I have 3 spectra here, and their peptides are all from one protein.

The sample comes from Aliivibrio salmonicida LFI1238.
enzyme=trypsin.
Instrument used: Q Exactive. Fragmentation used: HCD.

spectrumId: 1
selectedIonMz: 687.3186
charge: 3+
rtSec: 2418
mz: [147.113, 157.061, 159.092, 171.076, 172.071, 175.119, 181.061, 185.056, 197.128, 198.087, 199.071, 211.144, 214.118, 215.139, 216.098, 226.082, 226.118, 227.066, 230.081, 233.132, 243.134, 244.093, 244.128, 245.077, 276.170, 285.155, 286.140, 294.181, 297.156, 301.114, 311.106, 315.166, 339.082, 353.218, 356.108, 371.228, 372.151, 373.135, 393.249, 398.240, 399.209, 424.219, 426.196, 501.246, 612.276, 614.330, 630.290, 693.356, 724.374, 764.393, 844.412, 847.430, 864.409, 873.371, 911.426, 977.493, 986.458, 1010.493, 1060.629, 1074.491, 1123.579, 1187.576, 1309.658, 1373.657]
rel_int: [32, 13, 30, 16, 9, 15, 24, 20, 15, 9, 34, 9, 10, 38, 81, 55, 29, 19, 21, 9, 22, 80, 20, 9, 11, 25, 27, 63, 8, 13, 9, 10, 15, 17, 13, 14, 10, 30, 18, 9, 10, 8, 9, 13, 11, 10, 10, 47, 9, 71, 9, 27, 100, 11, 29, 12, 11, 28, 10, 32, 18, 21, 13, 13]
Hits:
#1 NEEADKWLYM[Oxidation]AGNEVFK (secure, 99%)
Explained peaks: 147.113 y1+, 294.181 y2+, 393.249 y3+, 197.128 y3++, 693.356 y6+, 764.393 y7+, 911.426 y8+, 1074.491 y9+, 1187.576 y10+, 1373.657 y11+, 844.412 y14++, 244.093 b2+, 373.135 b3+, 873.371 b7+, 986.458 b8+, 276.170 y2-H2O+, 847.430 y8-CH4SO+, 1010.493 y9-CH4SO+, 1123.579 y10-CH4SO+, 1309.658 y11-CH4SO+, 226.082 b2-H2O+, 227.066 b2-NH3+, 356.108 b3-NH3+, 216.098 a2+, 172.071 int. GN, 244.128 int. DK, 301.114 int. GNE, 311.106 int. YM[Oxidation], 315.166 int. ADK, 372.151 int. AGNE, 501.246 int. ADKW, 159.092 imm(W)

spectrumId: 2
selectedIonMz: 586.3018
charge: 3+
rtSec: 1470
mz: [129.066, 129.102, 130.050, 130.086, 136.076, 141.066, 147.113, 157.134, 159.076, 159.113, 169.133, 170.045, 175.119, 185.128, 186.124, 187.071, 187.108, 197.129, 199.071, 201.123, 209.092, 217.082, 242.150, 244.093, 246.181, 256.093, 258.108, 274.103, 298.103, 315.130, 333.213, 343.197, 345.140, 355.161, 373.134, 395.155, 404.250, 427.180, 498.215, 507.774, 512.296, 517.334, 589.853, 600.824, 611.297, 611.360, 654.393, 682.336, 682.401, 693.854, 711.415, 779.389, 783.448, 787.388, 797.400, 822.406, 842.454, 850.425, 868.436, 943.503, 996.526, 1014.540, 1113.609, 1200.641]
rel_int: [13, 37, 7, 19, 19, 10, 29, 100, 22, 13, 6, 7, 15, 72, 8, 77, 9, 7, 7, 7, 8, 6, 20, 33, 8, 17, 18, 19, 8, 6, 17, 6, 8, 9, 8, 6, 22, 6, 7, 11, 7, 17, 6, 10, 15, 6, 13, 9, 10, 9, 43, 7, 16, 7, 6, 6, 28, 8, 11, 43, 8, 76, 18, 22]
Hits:
#1 IAGEGESVATMGHLASVK (secure, 99%)
Explained peaks: 147.113 y1+, 246.181 y2+, 333.213 y3+, 404.250 y4+, 517.334 y5+, 654.393 y6+, 711.415 y7+, 842.454 y8+, 943.503 y9+, 1014.540 y10+, 507.774 y10++, 1113.609 y11+, 1200.641 y12+, 600.824 y12++, 693.854 y14++, 822.406 y17++, 185.128 b2+, 242.150 b3+, 129.102 y1-H2O+, 130.086 y1-NH3+, 996.526 y10-H2O+, 157.134 a2+, 129.066 int. AG, 141.066 int. AS-H2O, 159.076 int. AS, 159.113 int. SV-CO, 187.071 int. GE, 187.108 int. SV, 199.071 int. ES-H2O, 217.082 int. ES, 244.093 int. GEG, 256.093 int. GES-H2O, 258.108 int. AGE, 274.103 int. GES, 315.130 int. AGEG, 373.134 int. GEGE

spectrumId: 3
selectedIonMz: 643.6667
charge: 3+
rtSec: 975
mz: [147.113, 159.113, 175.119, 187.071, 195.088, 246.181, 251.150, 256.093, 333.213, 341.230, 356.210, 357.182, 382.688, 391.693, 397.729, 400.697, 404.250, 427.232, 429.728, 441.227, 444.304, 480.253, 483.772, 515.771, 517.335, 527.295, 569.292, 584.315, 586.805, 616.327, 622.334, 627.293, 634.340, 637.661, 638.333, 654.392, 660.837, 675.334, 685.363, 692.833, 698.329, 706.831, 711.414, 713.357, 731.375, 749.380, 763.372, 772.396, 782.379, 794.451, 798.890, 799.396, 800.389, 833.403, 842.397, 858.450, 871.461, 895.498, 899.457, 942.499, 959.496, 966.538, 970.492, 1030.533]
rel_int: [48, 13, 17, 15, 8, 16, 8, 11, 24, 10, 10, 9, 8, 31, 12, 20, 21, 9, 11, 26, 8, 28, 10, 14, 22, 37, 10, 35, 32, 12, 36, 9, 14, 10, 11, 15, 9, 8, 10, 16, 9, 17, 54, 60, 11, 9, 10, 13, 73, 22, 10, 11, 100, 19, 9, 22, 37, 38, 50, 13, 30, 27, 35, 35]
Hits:
#1 RIAGEGESVATM[Oxidation]GHLASVK (secure, 99%)
Explained peaks: 147.113 y1+, 246.181 y2+, 333.213 y3+, 404.250 y4+, 517.335 y5+, 654.392 y6+, 711.414 y7+, 356.210 y7++, 858.450 y8+, 429.728 y8++, 959.496 y9+, 480.253 y9++, 1030.533 y10+, 515.771 y10++, 341.230 b3+, 527.295 b5+, 584.315 b6+, 713.357 b7+, 357.182 b7++, 800.389 b8+, 400.697 b8++, 899.457 b9+, 970.492 b10+, 706.831 b14++, 763.372 b15++, 798.890 b16++, 794.451 y8-CH4SO+, 397.729 y8-CH4SO++, 895.498 y9-CH4SO+, 966.538 y10-CH4SO+, 483.772 y10-CH4SO++, 782.379 b8-H2O+, 391.693 b8-H2O++, 441.227 b9-H2O++, 833.403 b17-H2O++, 685.363 a7+, 772.396 a8+, 871.461 a9+, 942.499 a10+, 622.334 parent-CH4SO+++, 637.661 parent-H2O+++, 187.071 int. GE, 195.088 int. GH, 251.150 int. HL, 799.396 b16++ 13C

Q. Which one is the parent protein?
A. Beta-ketoacyl-[acyl-carrier-protein] synthase III (fabH, B6EIZ8).

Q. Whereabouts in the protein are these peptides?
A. RIAGEGESVATMGHLASVK (43-61), IAGEGESVATMGHLASVK (44-61), NEEADKWLYMAGNEVFK (198-214).

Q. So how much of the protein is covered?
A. The protein has 317 residues and they cover 36 of them (11%).